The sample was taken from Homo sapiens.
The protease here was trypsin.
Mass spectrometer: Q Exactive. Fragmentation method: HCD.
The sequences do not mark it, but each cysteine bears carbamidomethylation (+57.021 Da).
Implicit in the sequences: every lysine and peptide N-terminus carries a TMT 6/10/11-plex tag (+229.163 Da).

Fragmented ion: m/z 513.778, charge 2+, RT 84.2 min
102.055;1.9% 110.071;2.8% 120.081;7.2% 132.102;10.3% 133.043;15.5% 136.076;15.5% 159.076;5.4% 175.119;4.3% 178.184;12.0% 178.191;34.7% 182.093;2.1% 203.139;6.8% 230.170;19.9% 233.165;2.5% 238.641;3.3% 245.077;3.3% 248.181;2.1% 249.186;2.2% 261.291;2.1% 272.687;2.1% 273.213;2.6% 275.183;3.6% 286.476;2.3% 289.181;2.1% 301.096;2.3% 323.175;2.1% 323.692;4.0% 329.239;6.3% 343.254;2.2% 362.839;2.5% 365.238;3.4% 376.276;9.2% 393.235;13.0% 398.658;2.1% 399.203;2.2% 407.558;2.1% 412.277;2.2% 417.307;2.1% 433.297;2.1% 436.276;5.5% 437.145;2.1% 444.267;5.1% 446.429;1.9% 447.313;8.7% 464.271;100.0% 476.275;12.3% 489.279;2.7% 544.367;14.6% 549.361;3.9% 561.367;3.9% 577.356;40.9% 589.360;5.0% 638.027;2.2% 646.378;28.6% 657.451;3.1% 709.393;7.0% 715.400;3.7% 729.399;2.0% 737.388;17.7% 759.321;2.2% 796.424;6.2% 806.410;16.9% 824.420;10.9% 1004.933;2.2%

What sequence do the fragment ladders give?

The precursor is at m/z 513.778, its charge is 2+, and its neutral mass is 1025.541 Da.

b series, N-terminal residue first, counted from a proton (1.007):
b1 393.235: +392.228 = Y with the terminal +229.16
b2 464.271: +71.036 = A
b3 577.356: +113.085 = L/I
b4 737.388: +160.032 = C(+57.02)
b5 824.420: +87.032 = S
From the final b ion to the full peptide (MH+, water subtracted): 184.12 = possibly A + L/I (order not shown)

Putting the steps together: YALCS<gap 184.12>. This is not a full sequence. Each L may be isoleucine.

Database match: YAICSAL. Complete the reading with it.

- AL: calculated 184.121, observed 184.12
Peptide mass: 1025.542 Da (calculated).

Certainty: almost certain, 99%
Fragment annotation:
b2: 464.271
b3: 577.356
tag ion: 230.170
b4: 737.388
b5-H2O: 806.410
immonium Y: 136.076
immonium C(cam): 133.043
b1: 393.235
b5: 824.420
y1: 132.102
a4: 709.393
y2: 203.139
a5: 796.424
a2: 436.276
internal-SA: 159.076
a3: 549.361
a1: 365.238